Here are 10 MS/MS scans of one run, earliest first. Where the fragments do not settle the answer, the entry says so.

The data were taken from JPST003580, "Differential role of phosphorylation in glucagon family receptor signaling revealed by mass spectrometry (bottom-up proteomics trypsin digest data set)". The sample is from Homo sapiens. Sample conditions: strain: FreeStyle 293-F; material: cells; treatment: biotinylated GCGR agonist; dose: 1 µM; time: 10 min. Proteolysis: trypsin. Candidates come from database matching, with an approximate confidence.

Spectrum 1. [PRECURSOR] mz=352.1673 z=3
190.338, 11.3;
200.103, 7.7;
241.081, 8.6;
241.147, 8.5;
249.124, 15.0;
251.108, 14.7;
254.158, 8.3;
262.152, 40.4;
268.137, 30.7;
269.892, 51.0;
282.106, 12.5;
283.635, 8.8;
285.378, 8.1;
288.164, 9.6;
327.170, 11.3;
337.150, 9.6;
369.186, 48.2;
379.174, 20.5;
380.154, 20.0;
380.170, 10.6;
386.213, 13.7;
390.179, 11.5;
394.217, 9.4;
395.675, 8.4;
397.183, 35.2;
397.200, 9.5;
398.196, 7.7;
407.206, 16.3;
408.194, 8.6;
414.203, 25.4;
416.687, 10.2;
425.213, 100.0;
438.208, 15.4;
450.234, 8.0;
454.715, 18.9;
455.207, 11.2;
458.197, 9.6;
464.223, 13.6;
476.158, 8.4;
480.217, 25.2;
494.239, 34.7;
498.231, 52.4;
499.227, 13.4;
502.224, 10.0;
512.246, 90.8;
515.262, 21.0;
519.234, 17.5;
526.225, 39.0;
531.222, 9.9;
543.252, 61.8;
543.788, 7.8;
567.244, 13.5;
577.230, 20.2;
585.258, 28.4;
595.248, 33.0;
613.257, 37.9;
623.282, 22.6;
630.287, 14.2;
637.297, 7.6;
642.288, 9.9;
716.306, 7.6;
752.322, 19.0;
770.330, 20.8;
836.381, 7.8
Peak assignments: y2 (262.152) | b2-NH3 (268.137) | a3 (386.213) | b6²⁺ (397.183) | y3-H2O (407.206) | y3-NH3 (408.194) | b3 (414.203) | y3 (425.213) | y7-H2O²⁺ (454.715) | y7-NH3²⁺ (455.207) | y4-H2O (494.239) | internal REES (502.224) | y4 (512.246) | b4-NH3 (526.225) | b4 (543.252) | b5-NH3 (613.257) | y5-H2O (623.282) | b5 (630.287) | y6-H2O (752.322) | y6 (770.330)
Candidate peptides: {"QREESYSR": "high"}
Error: -3.7 ppm
Intensity explained: 49%
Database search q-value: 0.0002
Protein: Splicing factor, proline- and glutamine-rich (SFPQ, P23246)
Position in protein: 592-599
Organism: Homo sapiens
Stretches of unproven order: Q1-R2, S7-R8

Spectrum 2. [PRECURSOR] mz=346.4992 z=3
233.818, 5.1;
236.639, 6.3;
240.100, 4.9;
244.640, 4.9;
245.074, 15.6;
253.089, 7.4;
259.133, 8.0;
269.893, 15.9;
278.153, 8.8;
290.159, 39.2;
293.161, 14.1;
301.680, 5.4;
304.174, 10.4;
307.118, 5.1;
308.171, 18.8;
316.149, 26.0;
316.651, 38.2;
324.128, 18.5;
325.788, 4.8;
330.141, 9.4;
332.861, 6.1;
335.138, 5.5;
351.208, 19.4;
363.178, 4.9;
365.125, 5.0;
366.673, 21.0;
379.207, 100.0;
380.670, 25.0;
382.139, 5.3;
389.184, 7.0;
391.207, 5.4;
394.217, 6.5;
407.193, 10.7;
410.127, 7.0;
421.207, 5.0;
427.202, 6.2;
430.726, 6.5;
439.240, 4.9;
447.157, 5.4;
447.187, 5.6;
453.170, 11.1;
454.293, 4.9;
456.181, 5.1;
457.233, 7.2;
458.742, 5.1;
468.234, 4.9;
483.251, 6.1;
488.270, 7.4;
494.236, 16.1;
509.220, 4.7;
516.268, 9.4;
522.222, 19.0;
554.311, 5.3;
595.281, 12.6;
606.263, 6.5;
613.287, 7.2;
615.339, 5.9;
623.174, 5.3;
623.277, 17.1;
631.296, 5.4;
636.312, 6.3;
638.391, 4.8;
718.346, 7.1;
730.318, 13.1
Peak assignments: internal DE (245.074) | y2 (278.153) | b3-H2O (290.159) | b3 (308.171) | b6²⁺ (316.149) | internal AHD (324.128) | y5²⁺ (330.141) | b4 (379.207) | b7²⁺ (380.670) | y3-H2O (389.184) | y3 (407.193) | internal AHDE (453.170) | a5 (488.270) | b5 (516.268) | y4 (522.222) | b6-H2O (613.287) | b6 (631.296) | y6 (730.318)
Candidate peptides: {"HGLAHDEMK": "high"}
Error: -0.2 ppm
Intensity explained: 48%
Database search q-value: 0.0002
Protein: Thyroid hormone receptor-associated protein 3 (THRAP3, Q9Y2W1)
Position in protein: 689-697
Organism: Homo sapiens
Stretches of unproven order: H1-L3, M8-K9

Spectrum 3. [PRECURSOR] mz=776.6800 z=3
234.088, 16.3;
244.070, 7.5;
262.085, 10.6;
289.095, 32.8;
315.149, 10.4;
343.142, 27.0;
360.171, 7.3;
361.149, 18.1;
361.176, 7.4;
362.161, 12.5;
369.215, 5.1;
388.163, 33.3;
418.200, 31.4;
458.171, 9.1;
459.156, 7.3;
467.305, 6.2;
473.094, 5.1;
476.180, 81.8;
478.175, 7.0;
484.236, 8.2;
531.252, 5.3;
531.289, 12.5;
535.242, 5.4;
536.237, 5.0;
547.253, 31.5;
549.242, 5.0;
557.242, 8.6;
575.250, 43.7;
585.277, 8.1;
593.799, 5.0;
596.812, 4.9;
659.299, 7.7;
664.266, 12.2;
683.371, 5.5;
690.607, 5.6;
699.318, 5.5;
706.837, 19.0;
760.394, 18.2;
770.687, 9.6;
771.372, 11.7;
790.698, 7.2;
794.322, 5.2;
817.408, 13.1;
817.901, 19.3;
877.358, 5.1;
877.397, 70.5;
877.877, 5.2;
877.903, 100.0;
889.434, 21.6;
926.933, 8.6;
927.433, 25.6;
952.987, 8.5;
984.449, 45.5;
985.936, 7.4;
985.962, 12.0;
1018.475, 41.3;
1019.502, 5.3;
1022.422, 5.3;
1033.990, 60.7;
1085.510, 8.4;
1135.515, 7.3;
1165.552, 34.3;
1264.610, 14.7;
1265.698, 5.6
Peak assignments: a2 (234.088) | b2 (262.085) | b3-H2O (343.142) | b3 (361.149) | b4-H2O (458.171) | b4 (476.180) | a5 (547.253) | b5-H2O (557.242) | b5 (575.250) | y12²⁺ (706.837) | y15²⁺ (877.397) | y15²⁺+i (877.903) | y16²⁺ (926.933) | y17²⁺ (984.449)
Candidate peptides: {"C(cam)TVDVPEDLREAC(cam)ANENAHK": "fairly high"}
Error: -3.8 ppm
Intensity explained: 44%
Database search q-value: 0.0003
Protein: RNA-binding protein FXR1 (FXR1, P51114)
Position in protein: 129-148
Organism: Homo sapiens
Stretches of unproven order: C1-T2, P6-D8, L9-K20
Likely co-fragmented peptide: C(cam)QVFEETQIGGER [z=2] - b2 (289.095) | b3 (388.163) | y5 (531.289) | y7 (760.394) | y8 (889.434) | y9 (1018.475) | b8 (1022.422) | b9 (1135.515) | y10 (1165.552) | y11 (1264.610)

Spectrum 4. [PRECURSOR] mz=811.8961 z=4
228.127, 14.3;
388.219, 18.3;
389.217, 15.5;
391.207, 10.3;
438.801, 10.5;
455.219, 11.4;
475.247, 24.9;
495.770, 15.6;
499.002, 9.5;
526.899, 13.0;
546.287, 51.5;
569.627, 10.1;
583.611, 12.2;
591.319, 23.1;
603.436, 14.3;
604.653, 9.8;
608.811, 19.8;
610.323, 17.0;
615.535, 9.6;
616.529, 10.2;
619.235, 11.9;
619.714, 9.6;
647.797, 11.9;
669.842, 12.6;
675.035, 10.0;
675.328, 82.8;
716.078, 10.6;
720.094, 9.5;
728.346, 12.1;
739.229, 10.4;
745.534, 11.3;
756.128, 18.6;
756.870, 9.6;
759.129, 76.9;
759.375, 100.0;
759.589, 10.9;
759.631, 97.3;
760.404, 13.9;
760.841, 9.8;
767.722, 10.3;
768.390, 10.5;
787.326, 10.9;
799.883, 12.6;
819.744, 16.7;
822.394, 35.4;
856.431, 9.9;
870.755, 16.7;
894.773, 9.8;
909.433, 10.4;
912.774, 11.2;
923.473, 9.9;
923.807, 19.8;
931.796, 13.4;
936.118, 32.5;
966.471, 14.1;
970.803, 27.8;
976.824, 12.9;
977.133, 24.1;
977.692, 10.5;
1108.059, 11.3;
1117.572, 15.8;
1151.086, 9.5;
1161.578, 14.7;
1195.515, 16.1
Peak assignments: none
Candidate peptides: unknown

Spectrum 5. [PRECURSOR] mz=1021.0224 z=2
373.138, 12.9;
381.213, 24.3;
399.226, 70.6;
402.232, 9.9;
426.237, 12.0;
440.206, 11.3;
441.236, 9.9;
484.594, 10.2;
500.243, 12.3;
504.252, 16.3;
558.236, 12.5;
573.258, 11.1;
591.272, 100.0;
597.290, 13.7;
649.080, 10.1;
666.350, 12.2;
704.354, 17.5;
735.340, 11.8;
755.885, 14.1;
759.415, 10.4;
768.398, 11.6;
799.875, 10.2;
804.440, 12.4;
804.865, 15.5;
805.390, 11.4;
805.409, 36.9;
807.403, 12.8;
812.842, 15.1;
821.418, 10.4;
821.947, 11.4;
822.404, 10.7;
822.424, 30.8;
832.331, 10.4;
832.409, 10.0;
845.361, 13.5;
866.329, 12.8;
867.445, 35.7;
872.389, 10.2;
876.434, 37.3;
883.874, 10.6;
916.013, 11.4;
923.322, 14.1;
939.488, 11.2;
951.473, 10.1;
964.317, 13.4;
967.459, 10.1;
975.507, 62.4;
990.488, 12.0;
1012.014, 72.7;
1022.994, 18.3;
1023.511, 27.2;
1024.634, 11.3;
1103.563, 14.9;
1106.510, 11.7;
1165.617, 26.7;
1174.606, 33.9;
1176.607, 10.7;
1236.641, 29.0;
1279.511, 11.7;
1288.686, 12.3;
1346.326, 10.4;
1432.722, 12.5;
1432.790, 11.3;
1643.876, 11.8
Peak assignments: none
Candidate peptides: no peptide assigned

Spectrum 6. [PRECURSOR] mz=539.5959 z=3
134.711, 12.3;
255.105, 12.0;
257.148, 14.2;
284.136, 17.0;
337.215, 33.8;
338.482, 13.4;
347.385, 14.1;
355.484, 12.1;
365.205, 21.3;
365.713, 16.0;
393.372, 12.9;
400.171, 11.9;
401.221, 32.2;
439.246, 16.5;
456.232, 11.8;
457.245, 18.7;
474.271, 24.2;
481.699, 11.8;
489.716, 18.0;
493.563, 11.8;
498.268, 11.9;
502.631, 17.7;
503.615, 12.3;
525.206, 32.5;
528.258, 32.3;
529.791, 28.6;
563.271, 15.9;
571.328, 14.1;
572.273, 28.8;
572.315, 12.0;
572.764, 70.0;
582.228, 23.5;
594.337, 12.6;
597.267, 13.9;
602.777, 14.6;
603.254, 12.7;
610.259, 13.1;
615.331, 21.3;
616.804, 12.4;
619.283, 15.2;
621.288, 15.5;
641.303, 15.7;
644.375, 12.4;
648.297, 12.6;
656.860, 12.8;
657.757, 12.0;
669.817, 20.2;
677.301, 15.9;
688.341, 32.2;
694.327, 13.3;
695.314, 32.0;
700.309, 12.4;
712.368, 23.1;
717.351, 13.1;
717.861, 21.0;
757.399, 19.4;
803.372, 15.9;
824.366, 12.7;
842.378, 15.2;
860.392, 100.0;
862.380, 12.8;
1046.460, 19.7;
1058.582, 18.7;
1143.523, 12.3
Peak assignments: none
Candidate peptides: no confident match

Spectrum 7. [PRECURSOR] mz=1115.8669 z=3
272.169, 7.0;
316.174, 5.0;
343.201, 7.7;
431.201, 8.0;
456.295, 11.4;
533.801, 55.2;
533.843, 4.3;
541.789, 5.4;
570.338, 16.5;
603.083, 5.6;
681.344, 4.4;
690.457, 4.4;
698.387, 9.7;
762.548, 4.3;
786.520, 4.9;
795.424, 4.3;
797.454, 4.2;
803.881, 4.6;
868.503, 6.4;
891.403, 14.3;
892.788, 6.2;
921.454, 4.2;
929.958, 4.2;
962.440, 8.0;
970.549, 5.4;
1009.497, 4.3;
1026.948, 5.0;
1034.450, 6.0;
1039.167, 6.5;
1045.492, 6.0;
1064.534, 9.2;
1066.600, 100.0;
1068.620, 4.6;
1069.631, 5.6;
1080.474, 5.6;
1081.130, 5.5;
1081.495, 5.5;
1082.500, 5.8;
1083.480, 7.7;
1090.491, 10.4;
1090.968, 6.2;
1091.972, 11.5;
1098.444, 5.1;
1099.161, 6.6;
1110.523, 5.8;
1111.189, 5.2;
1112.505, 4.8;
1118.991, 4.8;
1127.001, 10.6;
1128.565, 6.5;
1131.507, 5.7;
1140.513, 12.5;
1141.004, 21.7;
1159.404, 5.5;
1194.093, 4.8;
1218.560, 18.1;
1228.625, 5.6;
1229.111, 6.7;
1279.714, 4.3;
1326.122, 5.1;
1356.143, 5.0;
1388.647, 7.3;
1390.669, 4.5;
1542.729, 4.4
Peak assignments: y2 (272.169) | b3 (316.174) | b4 (431.201) | y4 (456.295) | y10²⁺ (533.801) | y5 (570.338) | y6 (698.387) | y7 (797.454) | y8 (868.503) | b10 (891.403) | b11 (962.440) | y21²⁺ (1064.534) | y10 (1066.600) | b12 (1090.491) | y22²⁺ (1128.565) | b13 (1218.560) | y13 (1279.714) | y28²⁺ (1356.143) | b15 (1388.647)
Candidate peptides: {"LAMDFGGAGAAQQGLTDSC(cam)QSGGVPTAVQNLAPR": "fairly high"}
Error: -2.7 ppm
Intensity explained: 53%
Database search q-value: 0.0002
Protein: Polyadenylate-binding protein 4 (PABPC4, Q13310)
Position in protein: 476-509
Organism: Homo sapiens
Stretches of unproven order: L1-M3, F5-G6, G7-A10, G14-L15, T16-S21, G22-V24, P25-T26, L31-A32, P33-R34

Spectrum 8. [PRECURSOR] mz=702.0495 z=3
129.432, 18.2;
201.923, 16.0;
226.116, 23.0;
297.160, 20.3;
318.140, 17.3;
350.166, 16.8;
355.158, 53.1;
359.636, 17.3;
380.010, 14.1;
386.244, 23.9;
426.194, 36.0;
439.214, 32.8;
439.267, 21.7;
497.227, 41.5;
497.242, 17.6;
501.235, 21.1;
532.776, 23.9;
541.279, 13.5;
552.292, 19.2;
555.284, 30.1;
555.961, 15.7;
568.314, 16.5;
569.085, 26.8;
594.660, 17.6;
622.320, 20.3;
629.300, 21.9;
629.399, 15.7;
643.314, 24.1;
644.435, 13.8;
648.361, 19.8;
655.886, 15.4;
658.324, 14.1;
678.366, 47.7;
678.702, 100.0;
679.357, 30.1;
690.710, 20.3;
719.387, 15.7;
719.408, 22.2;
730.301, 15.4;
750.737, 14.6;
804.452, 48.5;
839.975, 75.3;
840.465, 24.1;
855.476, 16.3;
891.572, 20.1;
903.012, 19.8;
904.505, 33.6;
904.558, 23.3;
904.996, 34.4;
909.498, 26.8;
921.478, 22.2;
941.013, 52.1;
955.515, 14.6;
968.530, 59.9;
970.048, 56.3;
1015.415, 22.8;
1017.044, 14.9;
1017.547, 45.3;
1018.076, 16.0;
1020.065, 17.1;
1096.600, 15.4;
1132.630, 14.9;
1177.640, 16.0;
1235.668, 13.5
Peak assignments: b3 (226.116) | b4 (297.160) | b5 (426.194) | b6 (497.242) | y13²⁺ (719.408) | y15²⁺ (804.452) | y16²⁺ (839.975) | y7 (855.476) | y17²⁺ (904.505) | y19²⁺ (968.530) | y20²⁺ (1017.044) | y10 (1096.600)
Candidate peptides: {"APGAEAAVEVLAAVGPC(cam)LRPR": "fairly high"}
Error: +0.4 ppm
Intensity explained: 23%
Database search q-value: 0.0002
Protein: tRNA (guanosine(18)-2'-O)-methyltransferase TARBP1 (TARBP1, Q13395)
Position in protein: 134-154
Organism: Homo sapiens
Stretches of unproven order: A7-V8, E9-L11, A12-V14, G15-R21

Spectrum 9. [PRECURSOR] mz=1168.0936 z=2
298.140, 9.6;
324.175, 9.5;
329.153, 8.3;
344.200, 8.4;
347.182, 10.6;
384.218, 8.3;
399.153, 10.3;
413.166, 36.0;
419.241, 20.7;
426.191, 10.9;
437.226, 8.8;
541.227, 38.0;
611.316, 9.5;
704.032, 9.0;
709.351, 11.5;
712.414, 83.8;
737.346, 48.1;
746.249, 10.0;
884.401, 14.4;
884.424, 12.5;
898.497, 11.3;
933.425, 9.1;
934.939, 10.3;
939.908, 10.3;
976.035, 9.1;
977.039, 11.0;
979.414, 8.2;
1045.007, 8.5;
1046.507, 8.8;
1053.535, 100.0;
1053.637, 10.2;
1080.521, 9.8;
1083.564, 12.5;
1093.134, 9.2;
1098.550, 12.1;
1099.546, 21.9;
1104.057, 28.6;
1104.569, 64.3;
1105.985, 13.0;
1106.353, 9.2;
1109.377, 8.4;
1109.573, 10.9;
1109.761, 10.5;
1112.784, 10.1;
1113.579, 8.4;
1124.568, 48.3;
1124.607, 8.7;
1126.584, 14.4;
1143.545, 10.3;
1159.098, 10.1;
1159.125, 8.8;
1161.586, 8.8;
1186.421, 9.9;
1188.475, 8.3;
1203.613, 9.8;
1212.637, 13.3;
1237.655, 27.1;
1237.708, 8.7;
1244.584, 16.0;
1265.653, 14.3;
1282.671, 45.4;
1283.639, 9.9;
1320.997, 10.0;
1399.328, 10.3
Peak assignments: internal PAE (298.140) | internal PVF (344.200) | internal PAED (413.166) | y3 (419.241) | b5 (426.191) | b6 (541.227) | a8 (709.351) | y6 (712.414) | b8 (737.346) | b9 (884.424) | y9 (1053.535) | b11-H2O (1080.521) | b11 (1098.550) | y20²⁺ (1104.057) | y10 (1124.568) | prec-H2O²⁺ (1159.098) | y11 (1237.655) | b13 (1282.671)
Candidate peptides: {"GAPAEDPVFTILAPEDPPVPFR": "fairly high"}
Error: -7.3 ppm
Intensity explained: 51%
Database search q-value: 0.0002
Protein: UPF0449 protein C19orf25 (C19orf25, Q9UFG5)
Position in protein: 29-50
Organism: Homo sapiens
Stretches of unproven order: G1-A2, P3-E5, P7-V8, T10-I11, P14-D16, P17-V19, P20-R22

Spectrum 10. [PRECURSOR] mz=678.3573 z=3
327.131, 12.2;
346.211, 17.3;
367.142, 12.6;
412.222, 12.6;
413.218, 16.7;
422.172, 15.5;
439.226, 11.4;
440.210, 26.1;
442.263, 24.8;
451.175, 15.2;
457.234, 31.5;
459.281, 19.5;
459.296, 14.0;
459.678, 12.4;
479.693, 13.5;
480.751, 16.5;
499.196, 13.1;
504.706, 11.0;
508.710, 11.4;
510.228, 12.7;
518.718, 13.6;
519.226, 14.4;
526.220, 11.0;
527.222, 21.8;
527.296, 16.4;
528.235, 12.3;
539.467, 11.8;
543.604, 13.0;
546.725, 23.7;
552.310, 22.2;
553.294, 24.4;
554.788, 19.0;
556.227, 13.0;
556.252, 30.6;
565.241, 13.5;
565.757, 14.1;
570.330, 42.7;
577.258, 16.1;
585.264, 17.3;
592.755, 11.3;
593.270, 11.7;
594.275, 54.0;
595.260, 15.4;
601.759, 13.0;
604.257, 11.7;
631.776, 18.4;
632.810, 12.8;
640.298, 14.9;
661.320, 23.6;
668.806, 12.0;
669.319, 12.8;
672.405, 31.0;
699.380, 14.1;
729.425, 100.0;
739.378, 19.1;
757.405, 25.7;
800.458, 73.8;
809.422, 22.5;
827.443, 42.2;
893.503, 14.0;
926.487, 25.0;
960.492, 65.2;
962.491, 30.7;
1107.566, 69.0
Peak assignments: b3-NH3 (327.131) | y3 (346.211) | b4-H2O (439.226) | b4-NH3 (440.210) | y4-NH3 (442.263) | b4 (457.234) | y4 (459.296) | y9²⁺ (480.751) | internal NIIW (527.296) | b5-H2O (552.310) | b5-NH3 (553.294) | b5 (570.330) | y6 (672.405) | y7 (729.425) | b6-NH3 (739.378) | y8 (800.458) | b7-H2O (809.422) | b7 (827.443) | y9 (960.492) | y10 (1107.566)
Candidate peptides: {"QTNIIWAVFC(cam)AGNVIAQK": "high"}
Error: -3.1 ppm
Intensity explained: 48%
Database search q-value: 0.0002
Stretches of unproven order: Q1-I4, W6-A7, N13-V14, A16-K18